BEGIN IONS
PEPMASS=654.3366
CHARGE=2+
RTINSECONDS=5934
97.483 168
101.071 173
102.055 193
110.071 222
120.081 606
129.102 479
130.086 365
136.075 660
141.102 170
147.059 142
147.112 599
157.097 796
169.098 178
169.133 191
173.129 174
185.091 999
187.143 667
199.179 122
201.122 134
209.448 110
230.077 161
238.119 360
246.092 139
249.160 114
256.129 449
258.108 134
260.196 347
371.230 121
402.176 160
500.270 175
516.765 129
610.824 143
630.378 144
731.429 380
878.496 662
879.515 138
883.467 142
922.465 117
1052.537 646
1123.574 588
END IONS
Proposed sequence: SPAC[+71.0371]FTLQELK [0.90]
Modifications: propionamide on C4 | Mass error: -0.4 ppm | Share of listed intensity explained: 71% | Bonds covered: 8 of 10 | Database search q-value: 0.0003 | Source protein: Ran GTPase-activating protein 1 (Rangap1, P46061) | Residues: 138-148 | Species: Mus musculus | Measured neutral mass: 1306.659 Da | Residues whose order the peaks leave open: L7-E9
What each peak is: imm Q = 101.071; imm E = 102.055; imm F = 120.081; y1-H2O = 129.102; y1-NH3 = 130.086; PA-CO internal = 141.102; y1 = 147.112; a2 = 157.097; PA internal = 169.098; b2 = 185.091; b3-H2O = 238.119; AC[+71.0371] internal = 246.092; b3 = 256.129; QE internal = 258.108; y2 = 260.196; y3-H2O = 371.230; y4-NH3 = 500.270; y10++ = 610.824; y5 = 630.378; y6 = 731.429; y7 = 878.496; y8 = 1052.537; y9 = 1123.574

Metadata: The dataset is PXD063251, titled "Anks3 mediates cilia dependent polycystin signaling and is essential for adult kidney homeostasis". Species of origin: Mus musculus. Sample details: strain: Pkd1 flox/flox; Pax8rtTA; TetOCre; material: primary kidney cell culture; extract: anti-Anks3 immunoprecipitate, 75 kDa gel band. Enzymatic digestion was performed using trypsin. The peptides were measured on Q Exactive Plus.